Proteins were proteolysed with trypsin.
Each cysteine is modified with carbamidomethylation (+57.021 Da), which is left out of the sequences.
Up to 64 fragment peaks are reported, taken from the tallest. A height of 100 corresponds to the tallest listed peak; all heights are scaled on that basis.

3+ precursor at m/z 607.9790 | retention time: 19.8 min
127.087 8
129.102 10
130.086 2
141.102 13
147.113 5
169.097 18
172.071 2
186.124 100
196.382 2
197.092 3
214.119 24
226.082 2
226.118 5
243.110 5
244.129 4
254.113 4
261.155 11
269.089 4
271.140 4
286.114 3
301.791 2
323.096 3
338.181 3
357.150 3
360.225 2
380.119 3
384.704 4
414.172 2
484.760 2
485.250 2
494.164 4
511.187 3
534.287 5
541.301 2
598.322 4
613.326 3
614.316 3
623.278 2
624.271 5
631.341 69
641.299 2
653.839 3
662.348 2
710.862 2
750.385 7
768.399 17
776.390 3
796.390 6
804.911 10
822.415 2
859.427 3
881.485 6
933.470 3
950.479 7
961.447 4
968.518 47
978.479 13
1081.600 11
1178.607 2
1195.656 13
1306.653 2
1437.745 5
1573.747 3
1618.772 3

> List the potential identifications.
1. NVGNNQNISLHPSSVNK (prob. 0.99)

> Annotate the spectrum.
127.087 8 n/a
129.102 10 y1-H2O
130.086 2 y1-NH3
141.102 13 n/a
147.113 5 y1
169.097 18 n/a
172.071 2 GN internal
186.124 100 a2
196.382 2 n/a
197.092 3 b2-NH3
214.119 24 b2
226.082 2 n/a
226.118 5 n/a
243.110 5 NQ internal
244.129 4 y2-NH3
254.113 4 b3-NH3
261.155 11 y2
269.089 4 n/a
271.140 4 b3
286.114 3 GNN internal
301.791 2 n/a
323.096 3 n/a
338.181 3 SLH internal
357.150 3 NNQ internal
360.225 2 y3
380.119 3 n/a
384.704 4 y7++
414.172 2 GNNQ internal
484.760 2 y9++
485.250 2 n/a
494.164 4 n/a
511.187 3 n/a
534.287 5 y5
541.301 2 y10++
598.322 4 y11++
613.326 3 y6-H2O
614.316 3 y6-NH3
623.278 2 n/a
624.271 5 n/a
631.341 69 y6
641.299 2 n/a
653.839 3 y12-NH3++
662.348 2 y12++
710.862 2 y13-NH3++
750.385 7 y7-H2O
768.399 17 y7
776.390 3 y14++
796.390 6 y15-NH3++
804.911 10 y15++
822.415 2 n/a
859.427 3 n/a
881.485 6 y8
933.470 3 n/a
950.479 7 n/a
961.447 4 n/a
968.518 47 y9
978.479 13 n/a
1081.600 11 y10
1178.607 2 y11-NH3
1195.656 13 n/a
1306.653 2 n/a
1437.745 5 y13
1573.747 3 n/a
1618.772 3 n/a